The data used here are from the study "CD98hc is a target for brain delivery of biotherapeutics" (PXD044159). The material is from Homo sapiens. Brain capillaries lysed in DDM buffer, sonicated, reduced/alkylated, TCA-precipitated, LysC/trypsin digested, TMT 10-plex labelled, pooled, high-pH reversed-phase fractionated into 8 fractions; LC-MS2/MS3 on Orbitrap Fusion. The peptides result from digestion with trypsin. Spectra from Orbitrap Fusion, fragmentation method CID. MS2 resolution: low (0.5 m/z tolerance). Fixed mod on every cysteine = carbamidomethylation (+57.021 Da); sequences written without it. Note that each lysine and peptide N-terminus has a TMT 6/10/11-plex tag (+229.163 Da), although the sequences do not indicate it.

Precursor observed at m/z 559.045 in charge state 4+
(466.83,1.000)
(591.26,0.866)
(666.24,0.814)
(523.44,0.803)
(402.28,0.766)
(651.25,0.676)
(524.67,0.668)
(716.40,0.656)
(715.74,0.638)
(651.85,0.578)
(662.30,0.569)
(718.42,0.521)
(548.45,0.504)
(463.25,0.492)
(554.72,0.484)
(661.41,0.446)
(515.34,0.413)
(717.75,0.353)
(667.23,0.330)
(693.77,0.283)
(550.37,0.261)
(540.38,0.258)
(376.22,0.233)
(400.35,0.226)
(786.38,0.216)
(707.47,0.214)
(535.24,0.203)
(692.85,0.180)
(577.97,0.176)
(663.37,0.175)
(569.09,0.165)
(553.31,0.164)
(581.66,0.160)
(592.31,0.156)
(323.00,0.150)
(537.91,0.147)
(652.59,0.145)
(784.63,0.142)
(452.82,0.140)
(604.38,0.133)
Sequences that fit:
- FSAMHEFQNLHAQSK (prob. 99%)
Molecular formula: C94[13C]8H155N25[15N]2O27S; Share of listed intensity explained: 69%; Bonds covered: 12 of 14; Source protein: Glycogen [starch] synthase, muscle (GYS1, P13807); Residues: 287-301; Species: Homo sapiens; Stretches of unproven order: F1-A3
Assignments:
(466.83,1.000) "b6²⁺"
(591.26,0.866) "y3"
(666.24,0.814) "b4"
(523.44,0.803) "y11³⁺"
(402.28,0.766) "b5²⁺"
(651.25,0.676) "y9²⁺"
(524.67,0.668) "unknown"
(716.40,0.656) "unknown"
(715.74,0.638) "y10²⁺"
(651.85,0.578) "unknown"
(662.30,0.569) "y4"
(718.42,0.521) "unknown"
(548.45,0.504) "b12³⁺"
(463.25,0.492) "y2"
(554.72,0.484) "precursor-H2O⁴⁺"
(661.41,0.446) "b9²⁺"
(515.34,0.413) "unknown"
(717.75,0.353) "b10²⁺"
(667.23,0.330) "b4 isotope"
(693.77,0.283) "unknown"
(550.37,0.261) "unknown"
(540.38,0.258) "b7²⁺"
(376.22,0.233) "y1"
(400.35,0.226) "y5²⁺"
(786.38,0.216) "b11²⁺"
(707.47,0.214) "unknown"
(535.24,0.203) "b3"
(692.85,0.180) "unknown"
(577.97,0.176) "y8²⁺"
(663.37,0.175) "y4 isotope"
(569.09,0.165) "unknown"
(553.31,0.164) "unknown"
(581.66,0.160) "unknown"
(592.31,0.156) "y3 isotope"
(323.00,0.150) "unknown"
(537.91,0.147) "unknown"
(652.59,0.145) "unknown"
(784.63,0.142) "y11²⁺"
(452.82,0.140) "unknown"
(604.38,0.133) "b8²⁺"